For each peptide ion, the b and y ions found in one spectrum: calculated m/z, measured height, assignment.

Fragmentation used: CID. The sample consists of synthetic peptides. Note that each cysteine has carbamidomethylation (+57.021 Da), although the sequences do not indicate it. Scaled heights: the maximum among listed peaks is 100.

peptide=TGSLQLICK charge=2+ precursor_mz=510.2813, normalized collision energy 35
'147.113' '6' y1, '159.076' '12' b2,
'246.108' '22' b3, '307.143' '100' y2,
'331.189' '12' y5^2, '359.193' '15' b4,
'387.731' '6' y6^2, '420.228' '65' y3,
'431.247' '33' y7^2, '459.758' '15' y8^2,
'487.251' '39' b5, '533.312' '93' y4,
'600.335' '28' b6, '661.370' '100' y5,
'713.419' '48' b7, '774.454' '43' y6,
'861.486' '59' y7, '873.450' '32' b8,
'918.508' '9' y8

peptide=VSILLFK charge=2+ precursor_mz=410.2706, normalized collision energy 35
'147.113' '4' y1, '187.108' '36' b2,
'294.181' '11' y2, '300.192' '5' b3,
'317.220' '5' y5^2, '360.736' '1' y6^2,
'520.349' '31' y4, '526.360' '3' b5,
'633.433' '100' y5, '673.428' '2' b6,
'720.465' '46' y6

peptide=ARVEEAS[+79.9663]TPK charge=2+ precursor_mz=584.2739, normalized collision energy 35
'228.146' '27' b2, '244.166' '69' y2,
'293.153' '4' b5^2, '327.214' '22' b3,
'328.672' '2' b6^2, '345.213' '96' y3,
'356.649' '3' y6^2, '412.171' '2' b7^2,
'456.257' '100' b4, '462.695' '1' b8^2,
'470.705' '6' y8^2, '512.212' '56' y4,
'548.755' '11' y9^2, '656.336' '70' b6,
'712.291' '4' y6, '823.335' '7' b7,
'841.334' '6' y7, '924.382' '11' b8,
'940.402' '27' y8, '1021.435' '4' b9

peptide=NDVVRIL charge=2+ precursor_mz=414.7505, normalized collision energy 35
'132.102' '3' y1, '230.077' '37' b2,
'245.186' '4' y2, '300.216' '3' y5^2,
'329.146' '67' b3, '349.203' '6' b6^2,
'357.729' '13' y6^2, '401.287' '27' y3,
'428.214' '9' b4, '500.355' '100' y4,
'584.315' '4' b5, '599.424' '58' y5,
'697.399' '8' b6, '714.451' '4' y6

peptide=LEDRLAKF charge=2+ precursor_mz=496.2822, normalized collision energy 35
'166.086' '12' y1, '243.134' '10' b2,
'294.181' '12' y2, '314.177' '2' b5^2,
'317.705' '53' y5^2, '349.695' '8' b6^2,
'358.161' '7' b3, '365.218' '5' y3,
'375.219' '25' y6^2, '413.743' '32' b7^2,
'439.740' '12' y7^2, '478.302' '35' y4,
'514.262' '7' b4, '627.346' '17' b5,
'634.404' '100' y5, '698.383' '93' b6,
'749.430' '17' y6, '826.478' '22' b7,
'878.473' '3' y7

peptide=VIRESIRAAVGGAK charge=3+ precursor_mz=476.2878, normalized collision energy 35
'147.113' '5' y1, '185.134' '3' b3^2,
'213.160' '1' b2, '218.150' '2' y2,
'275.171' '1' y3, '332.193' '4' y4,
'365.222' '1' y8^2, '369.261' '4' b3,
'421.764' '4' y9^2, '427.764' '9' b7^2,
'431.261' '4' y5, '465.280' '27' y10^2,
'498.303' '9' b4, '498.801' '4' b9^2,
'502.298' '3' y6, '529.801' '6' y11^2,
'548.335' '6' b10^2, '573.336' '9' y7,
'576.846' '13' b11^2, '585.336' '7' b5,
'605.357' '48' b12^2, '640.875' '100' b13^2,
'698.420' '2' b6